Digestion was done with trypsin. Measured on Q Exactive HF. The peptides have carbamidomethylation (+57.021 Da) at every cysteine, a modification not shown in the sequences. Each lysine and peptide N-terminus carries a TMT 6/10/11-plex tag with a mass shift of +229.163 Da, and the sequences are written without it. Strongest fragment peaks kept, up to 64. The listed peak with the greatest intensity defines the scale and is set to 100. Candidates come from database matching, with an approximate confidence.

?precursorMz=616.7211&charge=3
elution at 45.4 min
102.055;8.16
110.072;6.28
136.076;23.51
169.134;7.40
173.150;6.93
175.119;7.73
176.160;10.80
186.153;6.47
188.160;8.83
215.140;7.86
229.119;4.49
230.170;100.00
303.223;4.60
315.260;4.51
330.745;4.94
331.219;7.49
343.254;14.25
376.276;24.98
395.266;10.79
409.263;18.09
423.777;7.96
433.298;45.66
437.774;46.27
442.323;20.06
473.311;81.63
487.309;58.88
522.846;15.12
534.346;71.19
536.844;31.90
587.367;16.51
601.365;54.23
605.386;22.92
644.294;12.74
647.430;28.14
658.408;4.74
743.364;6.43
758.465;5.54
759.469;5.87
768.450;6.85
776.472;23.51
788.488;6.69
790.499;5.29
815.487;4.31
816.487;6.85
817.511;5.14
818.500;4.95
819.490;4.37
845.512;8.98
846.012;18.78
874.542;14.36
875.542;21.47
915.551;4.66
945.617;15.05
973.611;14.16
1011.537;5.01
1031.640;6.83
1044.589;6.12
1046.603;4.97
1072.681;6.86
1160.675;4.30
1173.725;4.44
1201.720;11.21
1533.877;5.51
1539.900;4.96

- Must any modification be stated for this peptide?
  None to report.

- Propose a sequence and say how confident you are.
  TKEGVVEITGK (prob. 99%)

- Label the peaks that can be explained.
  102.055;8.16 E immonium
110.072;6.28 ?
136.076;23.51 ?
169.134;7.40 ?
173.150;6.93 ?
175.119;7.73 ?
176.160;10.80 ?
186.153;6.47 ?
188.160;8.83 ?
215.140;7.86 int(IT)
229.119;4.49 int(VE)
230.170;100.00 tag ion
303.223;4.60 a1
315.260;4.51 ?
330.745;4.94 ?
331.219;7.49 b1
343.254;14.25 ?
376.276;24.98 y1
395.266;10.79 ?
409.263;18.09 b3 2+
423.777;7.96 ?
433.298;45.66 y2
437.774;46.27 b4 2+
442.323;20.06 ?
473.311;81.63 ?
487.309;58.88 b5 2+
522.846;15.12 ?
534.346;71.19 y3
536.844;31.90 b6 2+
587.367;16.51 ?
601.365;54.23 b7 2+
605.386;22.92 ?
644.294;12.74 ?
647.430;28.14 y4
658.408;4.74 ?
743.364;6.43 ?
758.465;5.54 y5-H2O
759.469;5.87 y10 2+
768.450;6.85 ?
776.472;23.51 y5
788.488;6.69 ?
790.499;5.29 ?
815.487;4.31 ?
816.487;6.85 ?
817.511;5.14 ?
818.500;4.95 ?
819.490;4.37 ?
845.512;8.98 ?
846.012;18.78 ?
874.542;14.36 b4
875.542;21.47 y6
915.551;4.66 ?
945.617;15.05 a5
973.611;14.16 b5
1011.537;5.01 ?
1031.640;6.83 y8
1044.589;6.12 ?
1046.603;4.97 ?
1072.681;6.86 b6
1160.675;4.30 y9
1173.725;4.44 a7
1201.720;11.21 b7
1533.877;5.51 ?
1539.900;4.96 ?
Likely interfering peptide: LVYYEGGPVCTHAR (3+, m/z 617.65): y1 175.119, b2 442.323, b3 605.386, y5 644.294, y6 743.364, b4 768.450, b7 1011.537